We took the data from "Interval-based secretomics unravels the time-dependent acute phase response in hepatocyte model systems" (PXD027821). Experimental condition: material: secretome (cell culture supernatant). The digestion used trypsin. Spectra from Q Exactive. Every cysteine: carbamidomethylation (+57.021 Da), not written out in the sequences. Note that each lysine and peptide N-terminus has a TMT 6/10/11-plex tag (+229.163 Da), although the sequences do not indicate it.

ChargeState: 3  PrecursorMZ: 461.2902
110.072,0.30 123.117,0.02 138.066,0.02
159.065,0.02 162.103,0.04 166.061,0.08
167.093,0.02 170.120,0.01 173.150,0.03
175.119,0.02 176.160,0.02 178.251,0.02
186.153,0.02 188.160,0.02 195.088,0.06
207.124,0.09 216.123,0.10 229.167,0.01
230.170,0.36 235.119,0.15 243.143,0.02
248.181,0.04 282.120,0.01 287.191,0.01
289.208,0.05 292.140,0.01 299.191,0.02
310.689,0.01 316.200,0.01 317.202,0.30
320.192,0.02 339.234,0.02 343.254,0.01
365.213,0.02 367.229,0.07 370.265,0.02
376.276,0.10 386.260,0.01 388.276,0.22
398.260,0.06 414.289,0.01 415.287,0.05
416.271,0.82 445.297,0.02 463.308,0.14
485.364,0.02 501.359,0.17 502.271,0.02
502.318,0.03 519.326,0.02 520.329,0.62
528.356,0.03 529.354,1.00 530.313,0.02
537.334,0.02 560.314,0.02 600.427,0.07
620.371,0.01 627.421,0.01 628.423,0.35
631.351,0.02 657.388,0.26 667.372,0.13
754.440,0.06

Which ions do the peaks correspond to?
376.276 is y(1), 463.308 is y(2), 520.329 is y(3), 657.388 is y(4), 754.440 is y(5), 317.202 is b(1), 416.271 is b(2), 529.354 is b(3), 628.423 is b(4), 445.297 is y(2)-H2O, 502.318 is y(3)-H2O, 320.192 is y(4)-H2O^2, 398.260 is b(2)-H2O, 289.208 is a(1), 388.276 is a(2), 501.359 is a(3), 600.427 is a(4), 167.093 is internal HG-CO, 195.088 is internal HG, 207.124 is internal PH-CO, 235.119 is internal PH, 282.120 is internal HGS, 292.140 is internal PHG, 110.072 is immonium H, 230.170 is cleaved tag

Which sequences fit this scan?
SVLVPHGSK (high, 99%)

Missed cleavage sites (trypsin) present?
None were missed.

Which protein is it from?
1,4-alpha-glucan-branching enzyme (GBE1, Q04446), residues 133 to 141.

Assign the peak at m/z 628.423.
The peak at m/z 628.423 is the ion b(4), which here means the first 4 residues (SVLV), charge 1+.